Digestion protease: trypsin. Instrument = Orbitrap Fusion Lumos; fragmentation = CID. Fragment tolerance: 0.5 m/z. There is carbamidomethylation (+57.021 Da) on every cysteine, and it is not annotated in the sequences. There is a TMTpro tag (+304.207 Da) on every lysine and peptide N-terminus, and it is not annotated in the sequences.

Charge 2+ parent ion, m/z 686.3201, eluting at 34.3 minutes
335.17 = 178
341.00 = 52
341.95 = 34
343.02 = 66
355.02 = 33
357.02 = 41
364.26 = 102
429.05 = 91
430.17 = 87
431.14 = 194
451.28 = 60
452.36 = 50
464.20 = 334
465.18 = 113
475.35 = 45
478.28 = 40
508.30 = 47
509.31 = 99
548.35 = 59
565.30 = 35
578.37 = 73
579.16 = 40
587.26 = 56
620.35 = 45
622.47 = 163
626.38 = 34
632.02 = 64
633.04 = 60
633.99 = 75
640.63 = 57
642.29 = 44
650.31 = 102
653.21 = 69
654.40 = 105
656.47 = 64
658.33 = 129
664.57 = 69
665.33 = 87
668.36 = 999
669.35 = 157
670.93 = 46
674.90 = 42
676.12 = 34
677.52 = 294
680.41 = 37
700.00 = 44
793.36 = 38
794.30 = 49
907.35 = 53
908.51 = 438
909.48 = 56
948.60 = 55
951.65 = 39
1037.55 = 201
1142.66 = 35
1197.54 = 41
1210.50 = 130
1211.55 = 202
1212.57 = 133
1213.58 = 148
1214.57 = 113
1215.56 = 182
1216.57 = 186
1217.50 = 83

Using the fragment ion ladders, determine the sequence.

Neutral precursor mass: 1370.626 Da, from m/z 686.3201 at charge 2+.

Reading the y ions from the C-terminus, with water plus a proton (19.018) as the start:
y2 335.17: +316.15 = a gap, perhaps C(+57.02) + R
y3 464.20: +129.03 = E
y? 794.30: +330.10 = residues not identified by this step
y? 907.35: +113.05 = L/I
Remaining mass between the last y ion and MH+: 464.28 = C(+57.02) with the terminal +304.21

b ladder as read from the N-terminus, with a proton (1.007) as the base:
b2 578.37: +577.36 = a gap, perhaps C(+57.02) + L/I, or S + W, after taking off the terminal +304.21
b3 665.33: +86.96 = S
b4 793.36: +128.03 = Q
b5 908.51: +115.15 = D
b6 1037.55: +129.04 = E
b7 1197.54: +159.99 = C(+57.02)
Interval from the last b ion to the full peptide (MH+ less H2O): 156.08 = R

The matched sequence, CLSQDECR, has a theoretical mass of 1370.624 Da. Caveat: nothing in these steps tells L from I.

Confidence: very strong, 99%
Explained peaks: 335.17 y_2, 464.20 y_3, 578.37 b_2, 665.33 b_3, 677.52 p-18^2, 793.36 b_4, 794.30 y_6, 907.35 y_7, 908.51 b_5, 909.48 b_5+i, 1037.55 b_6, 1197.54 b_7